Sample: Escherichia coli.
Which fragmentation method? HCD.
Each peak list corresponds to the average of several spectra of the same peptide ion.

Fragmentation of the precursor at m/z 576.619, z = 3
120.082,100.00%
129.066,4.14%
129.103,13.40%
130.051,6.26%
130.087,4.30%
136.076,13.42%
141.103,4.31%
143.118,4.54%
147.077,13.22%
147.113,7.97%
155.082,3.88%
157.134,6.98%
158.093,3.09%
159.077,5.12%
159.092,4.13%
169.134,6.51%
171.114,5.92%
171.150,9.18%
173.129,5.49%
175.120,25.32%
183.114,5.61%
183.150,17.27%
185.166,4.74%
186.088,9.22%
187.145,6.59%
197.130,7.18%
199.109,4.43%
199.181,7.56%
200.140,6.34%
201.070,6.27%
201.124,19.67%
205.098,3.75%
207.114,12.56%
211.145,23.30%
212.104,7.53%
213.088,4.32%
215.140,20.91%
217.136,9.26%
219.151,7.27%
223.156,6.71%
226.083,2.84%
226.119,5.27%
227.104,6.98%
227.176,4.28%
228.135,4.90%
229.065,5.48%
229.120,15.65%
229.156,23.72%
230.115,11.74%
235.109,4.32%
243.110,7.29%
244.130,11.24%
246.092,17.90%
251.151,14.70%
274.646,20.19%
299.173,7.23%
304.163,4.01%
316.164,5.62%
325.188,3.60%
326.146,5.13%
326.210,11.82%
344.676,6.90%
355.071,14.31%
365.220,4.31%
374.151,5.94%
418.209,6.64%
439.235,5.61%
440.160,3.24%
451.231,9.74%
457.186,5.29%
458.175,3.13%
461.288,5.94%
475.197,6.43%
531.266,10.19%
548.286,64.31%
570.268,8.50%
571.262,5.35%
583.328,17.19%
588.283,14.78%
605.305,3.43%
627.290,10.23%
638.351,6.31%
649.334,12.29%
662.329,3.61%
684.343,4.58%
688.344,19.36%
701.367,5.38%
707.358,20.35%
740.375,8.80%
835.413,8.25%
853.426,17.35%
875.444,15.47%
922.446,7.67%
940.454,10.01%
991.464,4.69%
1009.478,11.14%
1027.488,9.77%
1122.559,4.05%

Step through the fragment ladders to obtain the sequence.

Converting the precursor at m/z 576.619 (3+) to neutral mass gives 1726.835 Da.

y ions: C-terminus first, starting mass water plus a proton (19.018):
y1 175.120: +156.102 = R
y2 304.163: +129.043 = E
y3 451.231: +147.068 = F
y4 548.286: +97.055 = P
y5 649.334: +101.048 = T
y7 853.426: +204.092 = tentatively F + G, order unknown
y8 940.454: +87.028 = S
y9 1027.488: +87.034 = S
Subtract the last y ion from the whole peptide (MH+): 700.35 = a gap of unknown composition

b series, N-terminal end first, starting from the mass of a proton (1.007):
b2 246.092: +245.085 = tentatively M + N, order unknown
b3 374.151: +128.059 = Q
b4 475.197: +101.046 = T
b5 588.283: +113.086 = L/I
b6 701.367: +113.084 = L/I

That gives [245.085]QTLLSS[204.092]TPFER; these steps do not settle the rest. Any L could be I.

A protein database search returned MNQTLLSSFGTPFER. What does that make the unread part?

Gap 245.085 -> MN (245.083)
Gap 204.092 -> FG (204.090)
The whole peptide comes to 1726.835 Da, against 1726.835 measured.

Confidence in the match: 99%
Peaks accounted for: Imm-F (120.08), y1-NH3 (158.09), internal GT (159.08), internal TP-CO (171.11), internal LS-CO (173.13), y1 (175.12), internal LS-H2O (183.11), internal TL-CO (187.15), internal TL-H2O (197.13), internal TP (199.11), internal LL-CO (199.18), internal LS (201.12), internal FG (205.10), internal SF-CO (207.11), internal QT-H2O (212.10), internal TL (215.14), y3^2+ (226.12), internal LL (227.18), b2-NH3 (229.07), internal QT (230.12), internal SF (235.11), internal NQ (243.11), b2 (246.09), y4^2+ (274.65), y2 (304.16), y5-H2O^2+ (316.16), y6-H2O^2+ (344.68), b3 (374.15), y7-H2O^2+ (418.21), y3 (451.23), b4-H2O (457.19), b4-NH3 (458.18), b4 (475.20), y4 (548.29), b5-H2O (570.27), b5-NH3 (571.26), b5 (588.28), y5 (649.33), b6-NH3 (684.34), y6-H2O (688.34), b6 (701.37), y7-H2O (835.41), y7 (853.43), y8-H2O (922.45), y8 (940.45), y9-H2O (1009.48), y9 (1027.49), y10-H2O (1122.56)